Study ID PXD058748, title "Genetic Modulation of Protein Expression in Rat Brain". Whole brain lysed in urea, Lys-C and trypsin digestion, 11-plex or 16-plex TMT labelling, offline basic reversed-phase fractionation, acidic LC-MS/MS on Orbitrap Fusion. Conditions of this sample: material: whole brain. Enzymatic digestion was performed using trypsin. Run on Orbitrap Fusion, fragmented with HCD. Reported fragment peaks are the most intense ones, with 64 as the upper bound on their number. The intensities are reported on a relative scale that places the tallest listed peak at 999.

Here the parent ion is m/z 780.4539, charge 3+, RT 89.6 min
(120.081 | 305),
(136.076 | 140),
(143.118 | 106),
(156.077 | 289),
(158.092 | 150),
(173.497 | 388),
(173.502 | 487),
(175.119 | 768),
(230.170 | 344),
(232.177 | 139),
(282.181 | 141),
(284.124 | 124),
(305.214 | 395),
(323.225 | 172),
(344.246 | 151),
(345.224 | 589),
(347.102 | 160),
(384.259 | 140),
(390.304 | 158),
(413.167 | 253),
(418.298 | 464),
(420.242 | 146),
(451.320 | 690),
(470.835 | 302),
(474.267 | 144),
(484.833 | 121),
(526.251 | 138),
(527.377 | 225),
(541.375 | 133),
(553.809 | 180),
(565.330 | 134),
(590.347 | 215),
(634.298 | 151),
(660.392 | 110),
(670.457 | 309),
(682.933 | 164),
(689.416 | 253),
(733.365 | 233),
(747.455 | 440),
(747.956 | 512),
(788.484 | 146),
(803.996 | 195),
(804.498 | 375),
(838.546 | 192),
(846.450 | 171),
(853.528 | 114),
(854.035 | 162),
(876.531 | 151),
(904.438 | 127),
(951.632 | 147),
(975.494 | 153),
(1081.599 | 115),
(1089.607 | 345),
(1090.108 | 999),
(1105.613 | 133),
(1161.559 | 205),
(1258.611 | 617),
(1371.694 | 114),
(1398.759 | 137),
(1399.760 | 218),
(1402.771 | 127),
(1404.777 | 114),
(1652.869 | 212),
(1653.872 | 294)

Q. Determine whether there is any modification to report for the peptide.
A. Yes, it carries a TMTpro tag on the N-terminus and carbamidomethylation on C14.

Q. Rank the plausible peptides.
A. (+304.21)-ILRPALLPGEEIVC(+57.02)EGLR
ID confidence: very strong, 99%

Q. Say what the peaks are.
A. 158.092 is y1-NH3, 175.119 is y1, 282.181 is internal PAL, 284.124 is internal PGE, 305.214 is tag ion, 344.246 is b3²⁺, 345.224 is y3, 347.102 is internal C(+57.02)EG, 384.259 is b4-NH3²⁺, 390.304 is a1, 413.167 is internal PGEE, 418.298 is b1, 474.267 is y4, 484.833 is b6²⁺, 526.251 is internal PGEEI, 541.375 is b7²⁺, 634.298 is y5, 670.457 is b3-NH3, 682.933 is b10²⁺, 733.365 is y6, 747.455 is b11²⁺, 747.956 is b11²⁺ 13C, 803.996 is b12²⁺, 804.498 is b12²⁺ 13C, 838.546 is b5-NH3, 846.450 is y7, 853.528 is b13²⁺, 854.035 is b13²⁺ 13C, 951.632 is b6-NH3, 975.494 is y8, 1161.559 is y10, 1258.611 is y11, 1371.694 is y12, 1652.869 is y15, 1653.872 is y15 13C